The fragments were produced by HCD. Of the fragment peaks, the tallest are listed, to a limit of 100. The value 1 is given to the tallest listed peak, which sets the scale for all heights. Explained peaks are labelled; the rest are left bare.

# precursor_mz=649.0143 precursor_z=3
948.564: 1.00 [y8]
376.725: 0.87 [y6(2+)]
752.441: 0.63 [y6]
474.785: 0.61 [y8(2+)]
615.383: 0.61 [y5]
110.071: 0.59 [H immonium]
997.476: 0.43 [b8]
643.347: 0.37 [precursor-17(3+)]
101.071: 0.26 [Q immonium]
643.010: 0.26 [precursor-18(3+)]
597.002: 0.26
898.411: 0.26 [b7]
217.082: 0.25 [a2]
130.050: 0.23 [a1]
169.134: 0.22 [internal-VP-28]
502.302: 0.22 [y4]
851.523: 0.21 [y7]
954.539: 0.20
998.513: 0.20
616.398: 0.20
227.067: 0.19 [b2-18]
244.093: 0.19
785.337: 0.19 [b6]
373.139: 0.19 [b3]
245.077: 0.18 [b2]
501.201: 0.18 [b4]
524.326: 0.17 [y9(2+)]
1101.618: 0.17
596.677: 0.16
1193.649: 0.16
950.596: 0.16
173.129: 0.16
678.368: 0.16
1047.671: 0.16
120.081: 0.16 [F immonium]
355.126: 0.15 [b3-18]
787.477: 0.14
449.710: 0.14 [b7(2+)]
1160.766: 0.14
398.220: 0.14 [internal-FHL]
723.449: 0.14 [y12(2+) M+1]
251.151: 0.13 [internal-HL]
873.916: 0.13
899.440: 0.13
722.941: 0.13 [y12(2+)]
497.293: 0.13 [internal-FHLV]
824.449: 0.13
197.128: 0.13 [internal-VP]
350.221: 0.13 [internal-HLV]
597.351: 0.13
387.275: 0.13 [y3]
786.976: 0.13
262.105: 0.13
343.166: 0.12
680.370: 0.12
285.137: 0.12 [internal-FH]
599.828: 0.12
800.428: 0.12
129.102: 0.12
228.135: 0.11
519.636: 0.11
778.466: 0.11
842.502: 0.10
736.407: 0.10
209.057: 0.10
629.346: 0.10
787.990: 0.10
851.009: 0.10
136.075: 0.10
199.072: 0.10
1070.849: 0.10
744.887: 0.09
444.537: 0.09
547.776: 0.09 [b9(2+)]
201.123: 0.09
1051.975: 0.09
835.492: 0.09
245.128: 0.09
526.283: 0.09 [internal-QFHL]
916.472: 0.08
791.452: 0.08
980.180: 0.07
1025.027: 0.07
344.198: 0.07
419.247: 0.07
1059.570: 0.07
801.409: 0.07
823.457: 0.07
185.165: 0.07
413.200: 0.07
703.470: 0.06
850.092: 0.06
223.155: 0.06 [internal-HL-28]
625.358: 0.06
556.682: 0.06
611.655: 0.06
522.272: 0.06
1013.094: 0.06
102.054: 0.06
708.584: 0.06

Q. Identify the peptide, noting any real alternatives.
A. [Acetyl]-DSQQFHLVPVHLDRVL
Match probability: 99%

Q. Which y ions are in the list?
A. y3, y4, y5, y6, y7, y8, y9 and y12.

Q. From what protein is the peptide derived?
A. Ribonuclease 7 (RNASE7, Q9H1E1), residues 141 to 156.